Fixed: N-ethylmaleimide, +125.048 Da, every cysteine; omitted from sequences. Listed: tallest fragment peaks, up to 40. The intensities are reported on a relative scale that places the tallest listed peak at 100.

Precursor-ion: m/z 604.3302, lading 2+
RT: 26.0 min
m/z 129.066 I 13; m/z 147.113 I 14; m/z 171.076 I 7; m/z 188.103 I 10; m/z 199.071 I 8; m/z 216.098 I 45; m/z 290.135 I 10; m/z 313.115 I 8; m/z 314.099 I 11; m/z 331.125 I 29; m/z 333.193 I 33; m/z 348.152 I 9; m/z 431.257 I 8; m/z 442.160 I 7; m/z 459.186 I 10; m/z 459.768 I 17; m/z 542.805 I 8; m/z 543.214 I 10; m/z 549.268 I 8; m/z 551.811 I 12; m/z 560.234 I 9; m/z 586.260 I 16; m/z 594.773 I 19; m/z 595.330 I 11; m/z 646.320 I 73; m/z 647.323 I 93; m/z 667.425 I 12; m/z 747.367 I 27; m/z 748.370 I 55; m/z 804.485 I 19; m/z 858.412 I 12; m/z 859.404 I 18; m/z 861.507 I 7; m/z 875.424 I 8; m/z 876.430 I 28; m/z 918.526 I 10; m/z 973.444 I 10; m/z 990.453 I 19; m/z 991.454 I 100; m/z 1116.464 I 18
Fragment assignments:
mz,ion
290.135,y3
667.425,b6
804.485,b7
861.507,b8
431.257,b8^2+
918.526,b9
459.768,b9^2+
551.811,b11^2+
542.805,b11-H2O^2+
595.330,precursor-H2O^2+
Peptide call: RVLGQLHGGPSS
Confidence: fair, 80%
Other candidates: anything else - speculative, 20%

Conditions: Species listed for the study: Yarrowia lipolytica and Rhodotorula toruloides. Recorded for this sample: strain: IFO0880; material: cells; method: label-free data-dependent acquisition, Orbitrap Fusion Lumos. Proteins were digested with trypsin. Ion dissociation was performed by HCD.